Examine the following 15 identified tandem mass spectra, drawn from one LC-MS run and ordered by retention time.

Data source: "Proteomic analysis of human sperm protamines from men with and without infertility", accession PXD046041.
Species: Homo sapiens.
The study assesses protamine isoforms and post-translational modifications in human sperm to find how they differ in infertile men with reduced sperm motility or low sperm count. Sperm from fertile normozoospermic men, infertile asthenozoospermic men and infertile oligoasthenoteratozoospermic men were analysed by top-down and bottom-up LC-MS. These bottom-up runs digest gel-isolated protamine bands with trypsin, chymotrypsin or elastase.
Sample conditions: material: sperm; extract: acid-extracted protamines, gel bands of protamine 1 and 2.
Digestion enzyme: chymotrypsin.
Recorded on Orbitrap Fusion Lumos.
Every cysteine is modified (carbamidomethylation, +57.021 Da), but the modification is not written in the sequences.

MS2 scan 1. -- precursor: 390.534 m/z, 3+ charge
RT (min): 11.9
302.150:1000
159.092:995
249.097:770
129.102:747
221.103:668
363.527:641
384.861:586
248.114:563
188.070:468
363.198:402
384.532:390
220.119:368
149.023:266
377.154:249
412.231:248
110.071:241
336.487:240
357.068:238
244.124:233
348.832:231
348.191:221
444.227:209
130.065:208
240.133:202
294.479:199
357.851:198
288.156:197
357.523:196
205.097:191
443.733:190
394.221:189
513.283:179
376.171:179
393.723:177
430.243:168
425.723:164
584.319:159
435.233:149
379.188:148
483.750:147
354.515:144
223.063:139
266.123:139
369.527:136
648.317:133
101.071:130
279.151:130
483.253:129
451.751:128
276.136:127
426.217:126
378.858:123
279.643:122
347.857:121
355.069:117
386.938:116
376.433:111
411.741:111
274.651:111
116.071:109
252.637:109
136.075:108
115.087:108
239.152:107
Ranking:
* QHQKAM[+15.9949]KPW [firm]
Chemical formula: C52H80N16O13S | Monoisotopic mass: 1168.5811 Da | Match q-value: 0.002 | Protein: Alpha-S2-casein (CSN1S2, P02663) | Taxon: Bos taurus
Annotation:
205.097 → y1
302.150 → y2
430.243 → y3
648.317 → y5
266.123 → b2
483.253 → b8^2
412.231 → y3-H2O
513.283 → y4-CH4SO
584.319 → y5-CH4SO
444.227 → y7-NH3^2
248.114 → b2-H2O
249.097 → b2-NH3
376.171 → b3-H2O
377.154 → b3-NH3
252.637 → b4-H2O^2
288.156 → b5-H2O^2
425.723 → b7-H2O^2
426.217 → b7-NH3^2
101.071 → a1
384.532 → precursor-H2O^3
384.861 → precursor-NH3^3
276.136 → internal-M[+15.9949]K
394.221 → internal-HQK
110.071 → imm(H)
159.092 → imm(W)

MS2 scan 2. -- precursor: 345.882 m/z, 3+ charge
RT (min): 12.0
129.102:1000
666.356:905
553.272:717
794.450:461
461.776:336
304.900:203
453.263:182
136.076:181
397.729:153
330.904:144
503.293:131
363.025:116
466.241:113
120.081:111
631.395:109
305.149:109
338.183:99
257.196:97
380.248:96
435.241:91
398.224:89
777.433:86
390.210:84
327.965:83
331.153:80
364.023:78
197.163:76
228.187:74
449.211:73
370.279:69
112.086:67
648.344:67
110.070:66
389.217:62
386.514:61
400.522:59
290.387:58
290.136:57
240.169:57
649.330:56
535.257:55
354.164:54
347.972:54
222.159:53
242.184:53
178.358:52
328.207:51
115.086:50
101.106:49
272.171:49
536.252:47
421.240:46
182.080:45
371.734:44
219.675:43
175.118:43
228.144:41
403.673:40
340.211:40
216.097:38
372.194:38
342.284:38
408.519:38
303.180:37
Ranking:
* LKKISQRY [firm]
Chemical formula: C47H82N14O12 | Monoisotopic mass: 1034.6237 Da | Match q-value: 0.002 | Protein: Alpha-S2-casein (CSN1S2, P02663) | Taxon: Bos taurus
Annotation:
182.080 → y1
338.183 → y2
466.241 → y3
553.272 → y4
666.356 → y5
794.450 → y6
397.729 → y6^2
461.776 → y7^2
242.184 → b2
370.279 → b3
449.211 → y3-NH3
535.257 → y4-H2O
648.344 → y5-H2O
649.330 → y5-NH3
389.217 → y6-NH3^2
453.263 → y7-NH3^2
342.284 → a3
216.097 → internal-SQ
257.196 → internal-KK
101.106 → imm(K)
112.086 → imm(R-NH3)
136.076 → imm(Y)

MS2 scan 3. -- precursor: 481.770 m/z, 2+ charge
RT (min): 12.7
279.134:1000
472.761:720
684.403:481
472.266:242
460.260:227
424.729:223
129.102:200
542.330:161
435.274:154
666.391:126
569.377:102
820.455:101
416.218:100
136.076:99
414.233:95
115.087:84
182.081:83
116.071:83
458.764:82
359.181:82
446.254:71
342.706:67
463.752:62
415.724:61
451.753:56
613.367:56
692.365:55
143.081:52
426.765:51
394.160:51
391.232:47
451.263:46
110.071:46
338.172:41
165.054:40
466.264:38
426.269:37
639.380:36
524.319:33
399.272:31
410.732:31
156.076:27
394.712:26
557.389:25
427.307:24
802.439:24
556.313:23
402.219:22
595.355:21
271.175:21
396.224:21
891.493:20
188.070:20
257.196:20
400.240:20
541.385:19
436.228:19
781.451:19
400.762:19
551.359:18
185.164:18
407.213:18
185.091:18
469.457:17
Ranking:
* AAKKGLDPY [firm]
Chemical formula: C44H71N11O13 | Monoisotopic mass: 961.5233 Da | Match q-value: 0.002 | Protein: Cytochrome c oxidase subunit 5B, mitochondrial (COX5B, P10606) | Taxon: Homo sapiens
Annotation:
182.081 → y1
279.134 → y2
394.160 → y3
692.365 → y6
820.455 → y7
410.732 → y7^2
891.493 → y8
446.254 → y8^2
143.081 → b2
271.175 → b3
399.272 → b4
569.377 → b6
684.403 → b7
342.706 → b7^2
781.451 → b8
391.232 → b8^2
338.172 → y6-NH3^2
802.439 → y7-H2O
402.219 → y7-NH3^2
666.391 → b7-H2O
115.087 → a2
541.385 → a6
472.761 → precursor-H2O^2
257.196 → internal-KK
414.233 → internal-KGLD
136.076 → imm(Y)

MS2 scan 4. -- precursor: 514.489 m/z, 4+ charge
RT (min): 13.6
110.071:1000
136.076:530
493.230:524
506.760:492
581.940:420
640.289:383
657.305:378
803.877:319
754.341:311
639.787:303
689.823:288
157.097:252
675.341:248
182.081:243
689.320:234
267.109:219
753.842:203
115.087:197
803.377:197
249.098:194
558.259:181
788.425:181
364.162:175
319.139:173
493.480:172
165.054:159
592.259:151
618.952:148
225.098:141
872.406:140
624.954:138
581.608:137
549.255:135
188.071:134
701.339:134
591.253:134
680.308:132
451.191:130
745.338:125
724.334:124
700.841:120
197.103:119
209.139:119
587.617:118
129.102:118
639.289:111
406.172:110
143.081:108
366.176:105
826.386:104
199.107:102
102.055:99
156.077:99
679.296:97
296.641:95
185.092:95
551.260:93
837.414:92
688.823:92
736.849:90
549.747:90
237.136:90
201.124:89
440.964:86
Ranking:
* SPEHVEVYERTHGQSHY [firm]
Chemical formula: C89H127N27O30 | Monoisotopic mass: 2053.9242 Da | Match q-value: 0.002 | Protein: Protamine-2 (PRM2, P04554) | Taxon: Homo sapiens
Annotation:
182.081 → y1
319.139 → y2
406.172 → y3
591.253 → y5
493.230 → y8^2
639.289 → y10^2
688.823 → y11^2
185.092 → b2
451.191 → b4
679.296 → b6
680.308 → y11-NH3^2
724.334 → b12-NH3^2
157.097 → a2
364.162 → internal-PEH
366.176 → internal-EHV
102.055 → imm(E)
110.071 → imm(H)
136.076 → imm(Y)

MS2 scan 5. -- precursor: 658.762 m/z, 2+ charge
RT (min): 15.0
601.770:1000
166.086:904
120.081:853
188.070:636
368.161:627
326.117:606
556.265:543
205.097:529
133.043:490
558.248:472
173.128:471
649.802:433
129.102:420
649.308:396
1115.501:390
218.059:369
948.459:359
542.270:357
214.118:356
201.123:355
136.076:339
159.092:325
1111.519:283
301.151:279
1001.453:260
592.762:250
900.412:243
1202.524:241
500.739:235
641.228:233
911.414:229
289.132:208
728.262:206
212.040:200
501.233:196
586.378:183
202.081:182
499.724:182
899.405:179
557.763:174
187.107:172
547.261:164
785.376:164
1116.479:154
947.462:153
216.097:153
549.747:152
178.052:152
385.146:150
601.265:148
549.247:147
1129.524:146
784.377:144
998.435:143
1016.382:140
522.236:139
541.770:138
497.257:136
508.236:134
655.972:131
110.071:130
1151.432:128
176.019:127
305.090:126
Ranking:
* GGVSSGGSSGGGSGCF [good]
Chemical formula: C50H77N17O23S | Monoisotopic mass: 1315.5099 Da | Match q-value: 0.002 | Protein: Loricrin (LORICRIN, P23490) | Taxon: Homo sapiens
Annotation:
166.086 → y1
326.117 → y2
641.228 → y7
728.262 → y8
1016.382 → y12
214.118 → b3
301.151 → b4
1151.432 → b15
120.081 → imm(F)
133.043 → imm(C(cam))

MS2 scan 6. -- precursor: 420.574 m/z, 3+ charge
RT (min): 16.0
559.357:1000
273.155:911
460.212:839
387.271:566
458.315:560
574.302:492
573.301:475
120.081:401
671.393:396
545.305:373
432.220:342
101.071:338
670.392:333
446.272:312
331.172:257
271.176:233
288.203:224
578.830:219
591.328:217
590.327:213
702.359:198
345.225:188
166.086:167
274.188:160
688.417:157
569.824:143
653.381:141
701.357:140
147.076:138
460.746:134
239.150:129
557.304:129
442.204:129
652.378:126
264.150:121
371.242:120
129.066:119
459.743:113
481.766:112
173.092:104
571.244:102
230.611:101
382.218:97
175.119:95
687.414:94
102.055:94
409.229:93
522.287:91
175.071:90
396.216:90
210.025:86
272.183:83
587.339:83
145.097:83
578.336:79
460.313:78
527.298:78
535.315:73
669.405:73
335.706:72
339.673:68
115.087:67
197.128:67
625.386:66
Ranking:
* SSREIQTAVRL [good]
Chemical formula: C52H94N18O18 | Monoisotopic mass: 1258.6993 Da
Annotation:
288.203 → y2
387.271 → y3
559.357 → y5
687.414 → y6
175.071 → b2
331.172 → b3
460.212 → b4
230.611 → b4^2
573.301 → b5
701.357 → b6
271.176 → y2-NH3
669.405 → y6-H2O
670.392 → y6-NH3
442.204 → b4-H2O
147.076 → a2
432.220 → a4
545.305 → a5
101.071 → imm(Q)
102.055 → imm(E)

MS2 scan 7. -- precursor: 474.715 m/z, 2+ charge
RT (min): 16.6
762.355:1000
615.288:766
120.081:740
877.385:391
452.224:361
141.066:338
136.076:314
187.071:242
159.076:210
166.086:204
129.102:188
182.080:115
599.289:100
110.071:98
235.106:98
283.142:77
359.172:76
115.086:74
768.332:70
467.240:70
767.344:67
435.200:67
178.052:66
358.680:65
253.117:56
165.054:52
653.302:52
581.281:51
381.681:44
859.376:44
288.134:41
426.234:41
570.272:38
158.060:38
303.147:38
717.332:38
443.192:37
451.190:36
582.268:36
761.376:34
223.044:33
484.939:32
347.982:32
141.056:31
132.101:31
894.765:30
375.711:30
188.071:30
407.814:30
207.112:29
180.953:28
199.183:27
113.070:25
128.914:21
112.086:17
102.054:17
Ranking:
* ADFYRNY [firm]
Chemical formula: C44H57N11O13 | Monoisotopic mass: 947.4137 Da | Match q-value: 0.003 | Protein: Cytochrome c oxidase subunit 6C (COX6C, P09669) | Taxon: Homo sapiens
Annotation:
182.080 → y1
452.224 → y3
615.288 → y4
762.355 → y5
381.681 → y5^2
877.385 → y6
187.071 → b2
653.302 → b5
767.344 → b6
435.200 → y3-NH3
859.376 → y6-H2O
159.076 → a2
467.240 → internal-FYR
581.281 → internal-FYRN
582.268 → internal-DFYR
112.086 → imm(R-NH3)
120.081 → imm(F)
136.076 → imm(Y)

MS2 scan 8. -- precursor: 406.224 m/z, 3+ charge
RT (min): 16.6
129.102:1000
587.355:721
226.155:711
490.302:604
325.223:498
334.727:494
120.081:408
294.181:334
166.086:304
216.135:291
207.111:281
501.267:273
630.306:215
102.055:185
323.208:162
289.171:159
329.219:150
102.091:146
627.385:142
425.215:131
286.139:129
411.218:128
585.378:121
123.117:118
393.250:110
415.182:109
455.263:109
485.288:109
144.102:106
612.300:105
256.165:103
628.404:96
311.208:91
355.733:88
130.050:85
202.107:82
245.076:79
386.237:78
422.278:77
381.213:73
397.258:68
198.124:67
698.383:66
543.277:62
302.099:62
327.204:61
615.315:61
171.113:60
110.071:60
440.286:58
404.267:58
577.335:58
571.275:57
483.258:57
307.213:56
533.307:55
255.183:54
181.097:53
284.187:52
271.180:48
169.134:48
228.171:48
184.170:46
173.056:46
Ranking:
* SKIGDEPPKVF [firm]
Chemical formula: C56H89N13O17 | Monoisotopic mass: 1215.6499 Da | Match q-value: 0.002 | Protein: Myeloid leukemia factor 1 (MLF1, P58340) | Taxon: Homo sapiens
Annotation:
166.086 → y1
393.250 → y3
490.302 → y4
587.355 → y5
294.181 → y5^2
216.135 → b2
329.219 → b3
386.237 → b4
501.267 → b5
630.306 → b6
698.383 → y6-H2O
198.124 → b2-H2O
311.208 → b3-H2O
483.258 → b5-H2O
612.300 → b6-H2O
286.139 → internal-IGD
302.099 → internal-GDE
323.208 → internal-PPK
325.223 → internal-PKV
415.182 → internal-IGDE
422.278 → internal-PPKV
102.055 → imm(E)
120.081 → imm(F)

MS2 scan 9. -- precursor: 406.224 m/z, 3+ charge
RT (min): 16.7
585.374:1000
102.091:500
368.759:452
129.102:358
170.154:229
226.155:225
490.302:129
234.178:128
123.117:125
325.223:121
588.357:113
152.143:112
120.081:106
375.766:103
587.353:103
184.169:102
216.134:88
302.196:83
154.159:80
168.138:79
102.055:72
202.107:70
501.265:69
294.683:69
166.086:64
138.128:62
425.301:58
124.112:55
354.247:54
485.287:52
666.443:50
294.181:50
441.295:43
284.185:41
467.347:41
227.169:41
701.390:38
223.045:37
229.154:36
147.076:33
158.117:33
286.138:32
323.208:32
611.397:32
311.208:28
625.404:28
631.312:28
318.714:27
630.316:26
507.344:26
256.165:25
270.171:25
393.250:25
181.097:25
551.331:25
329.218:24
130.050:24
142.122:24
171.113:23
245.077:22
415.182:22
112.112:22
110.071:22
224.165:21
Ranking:
* SKIGDEPPKVF [good]
Chemical formula: C56H89N13O17 | Monoisotopic mass: 1215.6499 Da | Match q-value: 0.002 | Protein: Myeloid leukemia factor 1 (MLF1, P58340) | Taxon: Homo sapiens
Annotation:
166.086 → y1
393.250 → y3
490.302 → y4
587.353 → y5
294.181 → y5^2
216.134 → b2
329.218 → b3
501.265 → b5
311.208 → b3-H2O
102.055 → imm(E)
120.081 → imm(F)

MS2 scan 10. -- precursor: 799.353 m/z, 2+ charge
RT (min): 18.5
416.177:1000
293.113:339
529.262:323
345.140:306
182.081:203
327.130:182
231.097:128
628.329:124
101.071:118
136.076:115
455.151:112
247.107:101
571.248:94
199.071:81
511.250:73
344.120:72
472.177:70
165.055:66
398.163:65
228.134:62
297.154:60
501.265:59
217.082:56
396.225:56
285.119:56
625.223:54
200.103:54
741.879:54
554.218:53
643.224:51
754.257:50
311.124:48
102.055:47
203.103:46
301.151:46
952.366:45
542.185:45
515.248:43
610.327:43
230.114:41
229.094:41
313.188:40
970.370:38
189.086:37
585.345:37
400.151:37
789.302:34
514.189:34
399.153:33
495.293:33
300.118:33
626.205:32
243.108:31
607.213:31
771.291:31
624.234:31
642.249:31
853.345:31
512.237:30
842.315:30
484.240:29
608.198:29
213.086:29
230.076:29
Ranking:
* DTQAIVQNNDSTEY [firm]
Chemical formula: C65H100N18O29 | Monoisotopic mass: 1596.6904 Da | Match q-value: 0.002 | Protein: Alpha-lactalbumin (LALBA, P00711) | Taxon: Bos taurus
Annotation:
182.081 → y1
311.124 → y2
842.315 → y7
970.370 → y8
217.082 → b2
345.140 → b3
416.177 → b4
529.262 → b5
628.329 → b6
293.113 → y2-H2O
952.366 → y8-H2O
199.071 → b2-H2O
327.130 → b3-H2O
398.163 → b4-H2O
399.153 → b4-NH3
511.250 → b5-H2O
512.237 → b5-NH3
189.086 → a2
501.265 → a5
200.103 → internal-QA
203.103 → internal-TE-CO
213.086 → internal-TE-H2O
228.134 → internal-VQ
229.094 → internal-NN
230.076 → internal-ND
230.114 → internal-TQ
231.097 → internal-TE
243.108 → internal-QN
301.151 → internal-TQA
313.188 → internal-QAI
344.120 → internal-NND
472.177 → internal-QNND
101.071 → imm(Q)
102.055 → imm(E)
136.076 → imm(Y)

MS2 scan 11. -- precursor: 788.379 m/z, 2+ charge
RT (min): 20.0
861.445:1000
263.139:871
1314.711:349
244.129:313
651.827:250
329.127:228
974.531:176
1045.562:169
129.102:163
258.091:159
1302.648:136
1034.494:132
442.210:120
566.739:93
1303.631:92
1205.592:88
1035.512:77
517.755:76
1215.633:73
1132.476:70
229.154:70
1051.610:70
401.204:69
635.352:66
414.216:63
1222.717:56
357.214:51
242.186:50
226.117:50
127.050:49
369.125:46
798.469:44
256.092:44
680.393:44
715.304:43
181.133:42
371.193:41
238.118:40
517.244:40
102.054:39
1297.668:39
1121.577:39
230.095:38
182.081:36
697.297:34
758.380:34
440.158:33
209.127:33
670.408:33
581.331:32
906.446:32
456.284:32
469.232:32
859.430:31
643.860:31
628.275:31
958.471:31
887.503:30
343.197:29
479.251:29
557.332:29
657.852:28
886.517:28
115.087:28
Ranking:
* GSEPCALPERPSLY [firm]
Chemical formula: C68H106N18O23S | Monoisotopic mass: 1574.7399 Da | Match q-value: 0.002 | Protein: Prostate-specific antigen (KLK3, P07288) | Taxon: Homo sapiens
Annotation:
182.081 → y1
479.251 → y4
635.352 → y5
861.445 → y7
974.531 → y8
1045.562 → y9
1205.592 → y10
1302.648 → y11
651.827 → y11^2
715.304 → b7
127.050 → b2-H2O
256.092 → b3-H2O
697.297 → b7-H2O
329.127 → internal-PCA
442.210 → internal-PCAL
102.054 → imm(E)

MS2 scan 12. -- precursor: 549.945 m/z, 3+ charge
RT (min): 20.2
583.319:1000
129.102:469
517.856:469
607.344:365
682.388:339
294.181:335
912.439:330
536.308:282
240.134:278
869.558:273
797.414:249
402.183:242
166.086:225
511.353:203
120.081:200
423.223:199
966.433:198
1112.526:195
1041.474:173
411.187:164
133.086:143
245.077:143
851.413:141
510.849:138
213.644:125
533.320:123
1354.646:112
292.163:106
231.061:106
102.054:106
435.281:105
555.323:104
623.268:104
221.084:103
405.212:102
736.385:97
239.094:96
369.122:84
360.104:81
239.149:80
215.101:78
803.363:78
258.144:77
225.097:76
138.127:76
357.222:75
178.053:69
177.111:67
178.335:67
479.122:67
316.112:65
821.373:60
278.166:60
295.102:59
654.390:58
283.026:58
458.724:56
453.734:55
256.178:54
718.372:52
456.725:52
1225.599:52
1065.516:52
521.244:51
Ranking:
* VRTPEVDDEALEKF [firm]
Chemical formula: C72H114N18O26 | Monoisotopic mass: 1646.8152 Da | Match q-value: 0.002 | Protein: Beta-lactoglobulin (LGB, P02754) | Taxon: Bos taurus
Annotation:
166.086 → y1
294.181 → y2
423.223 → y3
536.308 → y4
607.344 → y5
736.385 → y6
851.413 → y7
966.433 → y8
1065.516 → y9
256.178 → b2
357.222 → b3
583.319 → b5
292.163 → b5^2
682.388 → b6
797.414 → b7
912.439 → b8
456.725 → b8^2
1041.474 → b9
521.244 → b9^2
1112.526 → b10
1225.599 → b11
1354.646 → b12
405.212 → y3-H2O
718.372 → y6-H2O
239.149 → b2-NH3
120.081 → b2-NH3^2
555.323 → a5
654.390 → a6
215.101 → internal-VD
231.061 → internal-DD
240.134 → internal-EK-H2O
245.077 → internal-DE
258.144 → internal-EK
316.112 → internal-DEA
360.104 → internal-DDE
102.054 → imm(E)

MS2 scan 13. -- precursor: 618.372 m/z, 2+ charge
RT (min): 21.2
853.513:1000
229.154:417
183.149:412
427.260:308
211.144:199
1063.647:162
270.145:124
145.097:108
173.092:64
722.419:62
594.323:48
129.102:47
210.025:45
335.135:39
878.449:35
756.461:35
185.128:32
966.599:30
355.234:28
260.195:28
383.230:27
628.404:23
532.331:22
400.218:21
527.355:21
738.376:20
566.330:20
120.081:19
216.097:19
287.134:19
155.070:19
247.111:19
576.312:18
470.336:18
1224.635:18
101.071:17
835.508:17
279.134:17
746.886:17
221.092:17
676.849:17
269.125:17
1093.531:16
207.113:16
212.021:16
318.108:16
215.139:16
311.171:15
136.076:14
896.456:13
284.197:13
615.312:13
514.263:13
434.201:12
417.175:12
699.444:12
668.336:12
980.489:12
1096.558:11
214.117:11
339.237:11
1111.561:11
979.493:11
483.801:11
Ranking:
* TAPIPGATGPIKL [firm]
Chemical formula: C57H98N14O16 | Monoisotopic mass: 1234.7285 Da | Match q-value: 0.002 | Protein: Testis-expressed basic protein 1 (TSBP1, Q5SRN2) | Taxon: Homo sapiens
Annotation:
260.195 → y2
470.336 → y4
527.355 → y5
628.404 → y6
699.444 → y7
756.461 → y8
853.513 → y9
427.260 → y9^2
966.599 → y10
483.801 → y10^2
1063.647 → y11
532.331 → y11^2
173.092 → b2
270.145 → b3
383.230 → b4
835.508 → y9-H2O
145.097 → a2
355.234 → a4
183.149 → internal-PI-CO
211.144 → internal-PI
287.134 → internal-GATG
339.237 → internal-PIK

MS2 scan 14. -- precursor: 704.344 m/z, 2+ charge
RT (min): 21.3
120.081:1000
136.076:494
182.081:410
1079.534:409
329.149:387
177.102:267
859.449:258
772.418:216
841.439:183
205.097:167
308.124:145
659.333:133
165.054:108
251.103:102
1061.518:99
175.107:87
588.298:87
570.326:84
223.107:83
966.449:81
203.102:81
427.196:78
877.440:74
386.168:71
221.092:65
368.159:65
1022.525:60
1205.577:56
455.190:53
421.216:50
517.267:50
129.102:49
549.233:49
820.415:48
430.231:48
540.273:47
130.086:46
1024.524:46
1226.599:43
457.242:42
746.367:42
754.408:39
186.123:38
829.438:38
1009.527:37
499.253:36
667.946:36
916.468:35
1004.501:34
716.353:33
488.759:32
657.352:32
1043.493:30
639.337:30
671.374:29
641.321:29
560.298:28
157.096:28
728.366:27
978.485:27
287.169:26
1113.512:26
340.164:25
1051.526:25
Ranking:
* TTGKEAALSYGFY [firm]
Chemical formula: C65H94N14O21 | Monoisotopic mass: 1406.6718 Da | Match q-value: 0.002 | Protein: Phospholipase A2, membrane associated (PLA2G2A, P14555) | Taxon: Homo sapiens
Annotation:
182.081 → y1
329.149 → y2
386.168 → y3
549.233 → y4
1205.577 → y11
203.102 → b2
517.267 → b5
588.298 → b6
659.333 → b7
772.418 → b8
859.449 → b9
430.231 → b9^2
1022.525 → b10
1079.534 → b11
540.273 → b11^2
1226.599 → b12
368.159 → y3-H2O
499.253 → b5-H2O
641.321 → b7-H2O
754.408 → b8-H2O
841.439 → b9-H2O
1004.501 → b10-H2O
1061.518 → b11-H2O
175.107 → a2
560.298 → a6
177.102 → internal-GF-CO
186.123 → internal-GK
205.097 → internal-GF
221.092 → internal-YG
223.107 → internal-SY-CO
251.103 → internal-SY
287.169 → internal-TGK
308.124 → internal-SYG
455.190 → internal-SYGF
120.081 → imm(F)
136.076 → imm(Y)

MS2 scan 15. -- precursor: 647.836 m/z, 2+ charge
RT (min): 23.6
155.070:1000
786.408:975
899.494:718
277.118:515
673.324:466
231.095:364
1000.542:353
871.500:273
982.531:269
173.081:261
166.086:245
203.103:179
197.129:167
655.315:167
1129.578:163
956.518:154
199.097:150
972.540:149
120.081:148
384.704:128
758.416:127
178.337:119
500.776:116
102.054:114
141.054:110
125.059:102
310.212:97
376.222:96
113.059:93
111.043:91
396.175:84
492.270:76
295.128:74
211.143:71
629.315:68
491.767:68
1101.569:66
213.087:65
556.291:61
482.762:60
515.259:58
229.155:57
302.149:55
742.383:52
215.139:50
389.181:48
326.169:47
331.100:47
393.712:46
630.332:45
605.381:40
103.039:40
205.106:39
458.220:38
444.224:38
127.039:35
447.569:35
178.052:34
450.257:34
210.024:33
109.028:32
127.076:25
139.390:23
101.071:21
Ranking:
* [+42.0106]-ASRSAGTLLTEF [firm]
Chemical formula: C56H91N15O20 | Monoisotopic mass: 1293.6565 Da | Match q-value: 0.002 | Protein: Ciliary microtubule inner protein 2C (CIMIP2C, A6NJV1) | Taxon: Homo sapiens
Annotation:
166.086 → y1
295.128 → y2
396.175 → y3
444.224 → b4
515.259 → b5
673.324 → b7
786.408 → b8
393.712 → b8^2
899.494 → b9
450.257 → b9^2
1000.542 → b10
500.776 → b10^2
1129.578 → b11
277.118 → y2-H2O
655.315 → b7-H2O
384.704 → b8-H2O^2
982.531 → b10-H2O
491.767 → b10-H2O^2
492.270 → b10-NH3^2
556.291 → b11-H2O^2
758.416 → a8
871.500 → a9
972.540 → a10
197.129 → internal-TL-H2O
203.103 → internal-TE-CO
213.087 → internal-TE-H2O
215.139 → internal-TL
231.095 → internal-TE
102.054 → imm(E)
120.081 → imm(F)